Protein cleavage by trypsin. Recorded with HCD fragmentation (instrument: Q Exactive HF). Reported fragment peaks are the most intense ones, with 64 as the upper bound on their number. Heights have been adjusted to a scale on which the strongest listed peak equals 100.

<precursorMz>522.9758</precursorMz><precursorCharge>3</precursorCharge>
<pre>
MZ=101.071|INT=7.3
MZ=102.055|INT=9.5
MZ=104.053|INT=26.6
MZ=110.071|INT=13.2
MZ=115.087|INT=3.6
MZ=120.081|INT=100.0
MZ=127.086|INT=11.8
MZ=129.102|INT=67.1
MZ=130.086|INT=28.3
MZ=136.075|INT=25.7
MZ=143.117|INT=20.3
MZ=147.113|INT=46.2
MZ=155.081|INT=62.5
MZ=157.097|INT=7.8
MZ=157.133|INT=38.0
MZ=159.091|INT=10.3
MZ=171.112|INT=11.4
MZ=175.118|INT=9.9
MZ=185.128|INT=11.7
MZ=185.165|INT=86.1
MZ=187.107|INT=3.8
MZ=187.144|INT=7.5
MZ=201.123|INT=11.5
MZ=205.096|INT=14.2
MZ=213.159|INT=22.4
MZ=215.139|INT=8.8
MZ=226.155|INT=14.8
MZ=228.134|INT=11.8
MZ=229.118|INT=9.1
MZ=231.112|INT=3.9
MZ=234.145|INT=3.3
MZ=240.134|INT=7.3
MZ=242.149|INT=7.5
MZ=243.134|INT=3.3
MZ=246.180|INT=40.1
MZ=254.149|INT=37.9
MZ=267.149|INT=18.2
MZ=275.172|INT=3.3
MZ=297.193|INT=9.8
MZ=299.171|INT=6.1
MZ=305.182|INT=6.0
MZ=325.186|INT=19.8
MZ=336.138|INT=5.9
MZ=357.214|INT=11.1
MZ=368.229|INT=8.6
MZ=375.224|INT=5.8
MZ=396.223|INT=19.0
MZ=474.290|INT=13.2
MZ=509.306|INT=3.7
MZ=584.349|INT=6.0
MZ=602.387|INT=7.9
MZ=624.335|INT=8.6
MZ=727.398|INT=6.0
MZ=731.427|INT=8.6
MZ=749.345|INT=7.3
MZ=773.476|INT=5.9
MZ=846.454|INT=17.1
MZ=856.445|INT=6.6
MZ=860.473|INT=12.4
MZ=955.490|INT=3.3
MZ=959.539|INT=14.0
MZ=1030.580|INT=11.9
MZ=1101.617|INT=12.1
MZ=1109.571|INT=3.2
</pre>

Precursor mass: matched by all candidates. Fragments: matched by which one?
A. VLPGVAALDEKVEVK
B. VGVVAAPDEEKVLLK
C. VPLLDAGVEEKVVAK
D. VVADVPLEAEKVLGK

Option A. Matched ions (b and y): 11 for A, 3 for B, 1 for C and 1 for D.

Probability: 0.99
Peaks accounted for: 147.11 = y1 | 246.18 = y2 | 375.22 = y3 | 474.29 = y4 | 602.39 = y5 | 731.43 = y6 | 846.45 = y7 | 959.54 = y8 | 1030.58 = y9 | 1101.62 = y10 | 213.16 = b2 | 129.10 = y1-H2O | 130.09 = y1-NH3 | 357.21 = y3-H2O | 185.17 = a2 | 228.13 = int. GVA | 242.15 = int. VAA | 254.15 = int. PGV | 299.17 = int. GVAA | 325.19 = int. PGVA | 396.22 = int. PGVAA | 509.31 = int. PGVAAL | 102.06 = immonium E